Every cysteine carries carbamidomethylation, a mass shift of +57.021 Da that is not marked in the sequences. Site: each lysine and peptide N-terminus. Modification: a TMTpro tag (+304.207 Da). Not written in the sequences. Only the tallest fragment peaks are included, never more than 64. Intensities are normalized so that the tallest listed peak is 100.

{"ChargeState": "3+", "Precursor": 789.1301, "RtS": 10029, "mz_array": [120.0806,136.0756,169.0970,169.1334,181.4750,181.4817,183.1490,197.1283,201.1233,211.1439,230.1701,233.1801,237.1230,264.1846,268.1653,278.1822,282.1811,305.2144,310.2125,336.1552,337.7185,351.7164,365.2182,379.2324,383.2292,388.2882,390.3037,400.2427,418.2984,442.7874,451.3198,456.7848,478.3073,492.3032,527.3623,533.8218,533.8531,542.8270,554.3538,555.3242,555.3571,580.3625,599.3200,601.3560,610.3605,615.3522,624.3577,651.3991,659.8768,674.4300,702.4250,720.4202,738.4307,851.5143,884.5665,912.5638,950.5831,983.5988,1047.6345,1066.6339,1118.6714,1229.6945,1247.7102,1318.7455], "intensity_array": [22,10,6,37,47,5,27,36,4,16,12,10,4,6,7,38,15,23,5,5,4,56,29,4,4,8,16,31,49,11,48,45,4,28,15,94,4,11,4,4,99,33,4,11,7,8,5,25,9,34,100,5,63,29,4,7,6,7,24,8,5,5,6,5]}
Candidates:
1. IHFPLATYAPVISAEK	0.99
PTMs: only the fixed ones | Calculated monoisotopic mass: 2364.3702 Da | Precursor mass error: -0.8 ppm | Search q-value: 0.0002 | Measured neutral mass: 2364.368 Da | Residues the ladder does not order: none
Fragment annotation: 120.0806: imm. F; 136.0756: imm. Y; 169.0970: AP internal; 169.1334: PV-CO internal; 183.1490: PL-CO internal; 197.1283: PV internal; 201.1233: IS internal; 211.1439: PL internal; 268.1653: APV internal; 278.1822: b2++; 282.1811: PLA internal; 305.2144: whole tag; 310.2125: PVI internal; 336.1552: ATY internal; 351.7164: b3++; 383.2292: PLAT internal; 390.3037: a1; 400.2427: b4++; 418.2984: b1; 451.3198: y1; 456.7848: b5++; 492.3032: b6++; 527.3623: a2; 533.8218: b7-H2O++; 542.8270: b7++; 555.3242: y13+++; 555.3571: b2; 580.3625: y2; 615.3522: b8-H2O++; 624.3577: b8++; 651.3991: y3; 659.8768: b9++; 674.4300: a3; 702.4250: b3; 720.4202: y4-H2O; 738.4307: y4; 851.5143: y5; 884.5665: a5; 912.5638: b5; 950.5831: y6; 983.5988: b6; 1047.6345: y7; 1066.6339: b7-H2O; 1118.6714: y8; 1229.6945: b8-H2O; 1247.7102: b8; 1318.7455: b9

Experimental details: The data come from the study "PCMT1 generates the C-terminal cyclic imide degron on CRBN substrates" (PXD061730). Species listed for the study: Homo sapiens and Mus musculus. Sample details: run type: fraction series; material: hippocampus; tmt channels: wild type and Crbn knockout mice (4 each); fraction: 10. Proteins were proteolysed with trypsin. Fragmentation by HCD; spectra measured on Orbitrap Eclipse.